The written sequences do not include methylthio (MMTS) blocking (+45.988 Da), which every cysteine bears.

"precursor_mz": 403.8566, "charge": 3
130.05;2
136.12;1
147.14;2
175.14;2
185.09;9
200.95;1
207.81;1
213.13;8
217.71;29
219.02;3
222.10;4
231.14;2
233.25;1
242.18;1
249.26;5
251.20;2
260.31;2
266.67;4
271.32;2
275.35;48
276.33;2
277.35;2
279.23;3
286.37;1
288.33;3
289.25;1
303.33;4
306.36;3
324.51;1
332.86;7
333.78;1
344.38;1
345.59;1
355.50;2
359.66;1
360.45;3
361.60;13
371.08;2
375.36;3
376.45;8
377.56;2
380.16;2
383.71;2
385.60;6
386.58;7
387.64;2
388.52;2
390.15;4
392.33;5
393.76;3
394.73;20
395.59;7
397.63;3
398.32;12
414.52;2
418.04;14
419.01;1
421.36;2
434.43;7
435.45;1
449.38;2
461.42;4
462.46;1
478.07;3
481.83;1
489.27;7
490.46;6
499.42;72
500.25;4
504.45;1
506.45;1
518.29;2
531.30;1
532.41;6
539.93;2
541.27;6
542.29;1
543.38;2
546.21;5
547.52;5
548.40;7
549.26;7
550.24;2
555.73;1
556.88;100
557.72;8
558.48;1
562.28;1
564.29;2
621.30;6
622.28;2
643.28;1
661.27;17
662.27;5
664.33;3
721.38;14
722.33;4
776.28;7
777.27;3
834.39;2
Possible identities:
1) PDYLGDDMRK (0.99)
Molecular formula: C51H80N14O18S
Precursor error: -1.3 ppm
Share of listed intensity explained: 62%
Bonds covered: 9 of 9
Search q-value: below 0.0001
Protein's organism: Bemisia tabaci
Measured neutral mass: 1208.548 Da
Order not shown by the fragments: none
Interpreted peaks: y9 2+ (556.88) | y8 2+ (499.42) | y4 2+ (275.35) | y3 2+ (217.71) | b6 (661.27) | y7 2+ (418.04) | y6 (721.38) | y6 2+ (361.60) | precursor-H2O 3+ (398.32) | a2 (185.09) | b2 (213.13) | b7 (776.28) | b4 (489.27) | y3 (434.43) | b5 (546.21) | b6 13C (662.27) | y2 (303.33) | y6 13C (722.33) | b7 13C (777.27) | y5 (664.33) | y7 (834.39) | y1 (147.14) | y3 13C (435.45)

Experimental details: Biological source: Bemisia tabaci. The sample: material: whole adult insects; medium: cotton seedlings. Proteins were subjected to digestion with trypsin. The measurements were made on LTQ Orbitrap Velos. Fragment masses are of low resolution, good to about 0.5 m/z.